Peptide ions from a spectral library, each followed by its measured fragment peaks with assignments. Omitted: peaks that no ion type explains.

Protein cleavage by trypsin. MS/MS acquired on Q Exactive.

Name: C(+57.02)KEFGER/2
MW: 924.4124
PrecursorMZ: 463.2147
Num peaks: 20
101.108 2 imm K
102.056 4 imm E
112.088 3 imm R-NH3
120.081 7 imm F
133.043 27 a1
158.093 11 y1-NH3
175.120 31 y1
187.071 6 internal GE
271.123 8 b2-H2O
272.107 12 b2-NH3
344.158 4 y3-NH3
361.183 11 y3
374.684 2 y6-NH3++
383.198 4 y6++
418.179 3 b3
491.227 5 y4-NH3
508.252 68 y4
619.286 25 y5-H2O
637.295 100 y5
765.386 12 y6
Probability: 0.99